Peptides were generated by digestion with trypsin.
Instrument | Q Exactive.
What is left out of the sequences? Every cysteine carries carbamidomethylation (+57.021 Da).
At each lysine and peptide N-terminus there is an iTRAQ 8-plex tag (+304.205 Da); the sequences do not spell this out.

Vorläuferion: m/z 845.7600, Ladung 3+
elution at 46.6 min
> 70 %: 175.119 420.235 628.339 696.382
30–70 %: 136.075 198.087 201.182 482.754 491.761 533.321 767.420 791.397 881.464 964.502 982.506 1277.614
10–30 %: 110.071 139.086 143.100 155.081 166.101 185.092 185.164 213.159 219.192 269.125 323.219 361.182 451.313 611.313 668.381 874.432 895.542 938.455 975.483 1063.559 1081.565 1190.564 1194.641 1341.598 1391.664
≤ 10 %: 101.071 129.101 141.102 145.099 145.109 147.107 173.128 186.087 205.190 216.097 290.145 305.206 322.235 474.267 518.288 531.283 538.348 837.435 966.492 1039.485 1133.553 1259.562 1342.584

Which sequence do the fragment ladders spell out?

The precursor ion at m/z 845.7600 carries charge 3+, so its neutral mass is 2534.258 Da.

In the y series, reading runs from the C-terminus and begins at water plus a proton (19.018):
y1 175.119: +156.101 = R
y2 290.145: +115.026 = D
y3 361.182: +71.037 = A
y4 474.267: +113.085 = L/I
y5 531.283: +57.016 = G
y6 628.339: +97.056 = P
y7 791.397: +163.058 = Y
y9 1039.485: +248.088 = possibly M(+15.99) + T (order not shown)
y? 1341.598: +302.113 = a gap of unknown composition
What is left from the last y ion to MH+: 1193.67 = a gap of unknown composition

b ladder (N-terminus first), start = proton (1.007):
b1 420.235: +419.228 = D with the terminal +304.21
b2 533.321: +113.086 = L/I
b3 696.382: +163.061 = Y
b4 767.420: +71.038 = A
b5 881.464: +114.044 = N
b6 982.506: +101.042 = T
b7 1081.565: +99.059 = V
b8 1194.641: +113.076 = L/I

What the steps support is DLYANTVL(302.113 Da)(248.088 Da)YPGLADR; they leave the rest open. Read L as L or I.

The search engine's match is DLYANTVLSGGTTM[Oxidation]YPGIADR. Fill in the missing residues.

Gap 302.113 -> SGGT (302.123)
Gap 248.088 -> TM[Oxidation] (248.083)
Calculated mass 2534.263 Da; observed 2534.258 Da.

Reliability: 0.99
Peaks accounted for: 175.119 (y1), 290.145 (y2), 361.182 (y3), 474.267 (y4), 531.283 (y5), 628.339 (y6), 791.397 (y7), 938.455 (y8), 1039.485 (y9), 1341.598 (y13), 420.235 (b1), 533.321 (b2), 696.382 (b3), 767.420 (b4), 881.464 (b5), 982.506 (b6), 1081.565 (b7), 1194.641 (b8), 611.313 (y6-NH3), 874.432 (y8-CH4SO), 975.483 (y9-CH4SO), 1133.553 (y11-CH4SO), 964.502 (b6-H2O), 1063.559 (b7-H2O), 668.381 (a3), 155.081 (int PG), 185.164 (int VL-CO), 186.087 (int AN), 198.087 (int NT-H2O), 213.159 (int VL), 216.097 (int NT), 136.075 (imm(Y))